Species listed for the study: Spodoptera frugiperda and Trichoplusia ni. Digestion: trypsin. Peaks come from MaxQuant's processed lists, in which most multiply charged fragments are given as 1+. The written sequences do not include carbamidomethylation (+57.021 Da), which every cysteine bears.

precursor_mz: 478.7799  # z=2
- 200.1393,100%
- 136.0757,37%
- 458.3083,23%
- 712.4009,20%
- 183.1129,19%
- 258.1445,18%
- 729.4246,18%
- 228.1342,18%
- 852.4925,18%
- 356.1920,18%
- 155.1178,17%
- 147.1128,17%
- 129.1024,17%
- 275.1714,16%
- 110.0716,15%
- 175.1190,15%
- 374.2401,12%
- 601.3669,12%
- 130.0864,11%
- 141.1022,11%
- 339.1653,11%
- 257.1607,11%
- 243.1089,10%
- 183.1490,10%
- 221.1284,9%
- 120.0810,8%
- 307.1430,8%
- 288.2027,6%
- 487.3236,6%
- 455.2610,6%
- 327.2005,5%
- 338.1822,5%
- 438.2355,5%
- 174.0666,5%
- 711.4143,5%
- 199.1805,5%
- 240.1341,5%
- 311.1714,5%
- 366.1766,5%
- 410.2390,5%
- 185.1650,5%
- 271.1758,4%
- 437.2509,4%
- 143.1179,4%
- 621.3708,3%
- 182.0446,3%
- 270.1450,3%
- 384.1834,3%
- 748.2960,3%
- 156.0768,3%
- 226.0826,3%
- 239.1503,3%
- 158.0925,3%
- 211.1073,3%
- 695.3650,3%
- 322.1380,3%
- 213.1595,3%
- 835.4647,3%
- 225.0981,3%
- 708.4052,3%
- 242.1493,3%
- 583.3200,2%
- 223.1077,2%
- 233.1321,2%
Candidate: NIQNLVQK (prob. 99%)
PTMs: none
Chemical formula: C41H73N13O13
Theoretical neutral mass: 955.5451 Da
Matched intensity: 54%
Backbone bonds with an ion: 6 of 7
Residues the ladder does not order: N1-I2
Identified fragments:
129.1024 → y1-H2O
130.0864 → y1-NH3
147.1128 → y1
185.1650 → internal LV-CO
200.1393 → a2
211.1073 → b2-NH3
213.1595 → internal LV
228.1342 → b2
242.1493 → internal IQ
243.1089 → internal QN
257.1607 → y2-H2O
258.1445 → y2-NH3
275.1714 → y2
327.2005 → internal NLV
338.1822 → b3-H2O
339.1653 → b3-NH3
356.1920 → b3
374.2401 → y3
455.2610 → internal QNLV
487.3236 → y4
583.3200 → b5
601.3669 → y5
712.4009 → y6-NH3
729.4246 → y6